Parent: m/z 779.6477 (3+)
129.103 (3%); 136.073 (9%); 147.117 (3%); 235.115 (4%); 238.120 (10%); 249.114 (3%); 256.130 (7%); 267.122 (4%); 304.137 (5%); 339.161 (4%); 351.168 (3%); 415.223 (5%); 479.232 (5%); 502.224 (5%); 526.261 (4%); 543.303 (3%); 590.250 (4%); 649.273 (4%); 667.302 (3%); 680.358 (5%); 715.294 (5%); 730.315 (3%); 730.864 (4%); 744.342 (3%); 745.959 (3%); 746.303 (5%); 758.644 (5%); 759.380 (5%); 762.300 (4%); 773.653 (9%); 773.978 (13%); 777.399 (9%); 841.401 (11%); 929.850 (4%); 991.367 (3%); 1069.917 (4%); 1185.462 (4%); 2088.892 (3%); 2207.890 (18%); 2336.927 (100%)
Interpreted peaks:
y3	351.168
y5	479.232
y7	744.342
y8	841.401
y16^2	1069.917
y17^3	745.959
b3	256.130
b6	649.273
b13^2	929.850
y1-H2O	129.103
y6-NH3	590.250
y8-CH4SO	777.399
y11-H2O^2	762.300
b3-H2O	238.120
b4-H2O	339.161
b5-H2O	502.224
precursor-H2O^3	773.653
precursor-NH3^3	773.978
precursor	2336.927
Imm-Y	136.073
Rank 1: TPGTYEFYC[+305.0682]EPHQGAGM[+15.9949]K, probability 35% / none of these, probability 65%
Measured neutral mass: 2335.921 Da

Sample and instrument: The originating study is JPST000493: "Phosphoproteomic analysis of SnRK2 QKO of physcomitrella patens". Conditions of this sample: organism: Physcomitrella patens. Proteolysis was carried out with trypsin. Instrument of acquisition: TripleTOF 5600.